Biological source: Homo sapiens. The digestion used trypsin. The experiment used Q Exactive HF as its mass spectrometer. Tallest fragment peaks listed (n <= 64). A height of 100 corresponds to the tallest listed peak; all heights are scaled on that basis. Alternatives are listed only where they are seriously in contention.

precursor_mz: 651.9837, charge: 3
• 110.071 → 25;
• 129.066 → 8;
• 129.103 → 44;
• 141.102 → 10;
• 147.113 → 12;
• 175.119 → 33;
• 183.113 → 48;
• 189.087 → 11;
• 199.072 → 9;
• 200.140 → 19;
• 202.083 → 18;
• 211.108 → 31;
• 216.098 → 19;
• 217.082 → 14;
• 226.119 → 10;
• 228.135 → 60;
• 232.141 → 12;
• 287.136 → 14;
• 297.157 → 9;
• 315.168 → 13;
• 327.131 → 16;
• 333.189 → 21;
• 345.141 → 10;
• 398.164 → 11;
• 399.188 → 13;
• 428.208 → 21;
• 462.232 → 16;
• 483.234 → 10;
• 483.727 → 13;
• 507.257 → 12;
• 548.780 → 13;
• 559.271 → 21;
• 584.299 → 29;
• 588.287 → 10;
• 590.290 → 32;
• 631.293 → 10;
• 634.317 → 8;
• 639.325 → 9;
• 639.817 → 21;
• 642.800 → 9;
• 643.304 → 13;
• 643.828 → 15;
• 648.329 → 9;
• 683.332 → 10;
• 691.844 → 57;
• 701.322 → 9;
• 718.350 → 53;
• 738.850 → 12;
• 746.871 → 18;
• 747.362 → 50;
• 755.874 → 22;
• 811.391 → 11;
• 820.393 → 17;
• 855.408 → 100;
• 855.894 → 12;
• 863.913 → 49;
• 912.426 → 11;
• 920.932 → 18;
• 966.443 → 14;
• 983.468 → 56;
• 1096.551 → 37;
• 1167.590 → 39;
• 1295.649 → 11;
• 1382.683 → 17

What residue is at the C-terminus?
Arginine, written R.

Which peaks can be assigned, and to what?
110.071 H immonium
175.119 y1+
189.087 int SE-CO
199.072 int SE-H2O
200.140 a2+
202.083 int NS
211.108 b2-NH3+
216.098 int QS
217.082 int SE
228.135 b2+
232.141 y2+
287.136 y5-NH3++
297.157 b3-H2O+
315.168 b3+
327.131 int SEQ-H2O
333.189 y3+
345.141 int SEQ
428.208 y7++
462.232 y4+
483.234 y8-H2O++
483.727 y8-NH3++
548.780 y9++
584.299 y10++
590.290 y5+
639.325 y11-H2O++
639.817 y11-NH3++
648.329 y11++
683.332 y12-NH3++
691.844 y12++
701.322 y6-NH3+
718.350 y6+
747.362 y13-NH3++
755.874 y13++
811.391 b14++
820.393 y14++
855.408 y7+
863.913 y15++
912.426 y16-NH3++
920.932 y16++
966.443 y8-NH3+
983.468 y8+
1096.551 y9+
1167.590 y10+
1295.649 y11+
1382.683 y12+

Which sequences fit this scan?
LNSEQSQALQHQQETGR (confidence 0.99)